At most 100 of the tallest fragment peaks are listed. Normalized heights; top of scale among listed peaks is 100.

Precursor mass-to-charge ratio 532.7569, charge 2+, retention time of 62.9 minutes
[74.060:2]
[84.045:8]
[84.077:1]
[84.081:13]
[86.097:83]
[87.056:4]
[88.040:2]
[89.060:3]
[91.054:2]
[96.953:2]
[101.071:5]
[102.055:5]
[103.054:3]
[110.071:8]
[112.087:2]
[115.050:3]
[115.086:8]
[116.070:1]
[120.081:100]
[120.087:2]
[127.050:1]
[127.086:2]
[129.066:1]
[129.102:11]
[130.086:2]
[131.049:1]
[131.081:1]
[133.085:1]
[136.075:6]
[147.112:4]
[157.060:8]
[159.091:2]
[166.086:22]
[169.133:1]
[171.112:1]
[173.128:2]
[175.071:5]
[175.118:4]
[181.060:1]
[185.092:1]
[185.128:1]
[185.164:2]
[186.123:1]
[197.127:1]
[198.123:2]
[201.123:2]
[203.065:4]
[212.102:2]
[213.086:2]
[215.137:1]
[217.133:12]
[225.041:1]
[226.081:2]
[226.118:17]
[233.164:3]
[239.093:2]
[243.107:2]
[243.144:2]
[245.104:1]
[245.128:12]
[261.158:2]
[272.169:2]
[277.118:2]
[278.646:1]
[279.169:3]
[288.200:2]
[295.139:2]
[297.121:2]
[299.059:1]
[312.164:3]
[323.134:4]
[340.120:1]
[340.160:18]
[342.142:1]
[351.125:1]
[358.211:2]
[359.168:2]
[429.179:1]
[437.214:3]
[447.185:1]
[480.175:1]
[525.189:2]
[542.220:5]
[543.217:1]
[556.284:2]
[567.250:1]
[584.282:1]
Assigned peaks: 166.086 (y_1 +F), 279.169 (y_2 +I), 203.065 (b_2 +SD), 542.220 (b_5 +PQN), 261.158 (y_2-H2O), 525.189 (b_5-NH3), 175.071 (a_2), 185.092 (internal DP-CO), 198.123 (internal PQ-CO), 212.102 (internal NP), 213.086 (internal DP), 217.133 (internal PF-CO), 226.118 (internal PQ), 243.107 (internal QN), 245.128 (internal PF), 340.160 (internal PQN), 358.211 (internal PFI), 437.214 (internal PQNP), 584.282 (internal PQNPF), 84.045 (imm Q-NH3), 86.097 (imm L/I), 87.056 (imm N), 88.040 (imm D), 101.071 (imm Q), 120.081 (imm F)
Match: SDPQNPFIF
Probability: 25%

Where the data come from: Protease for the digest: trypsin. Method used for fragmentation: HCD.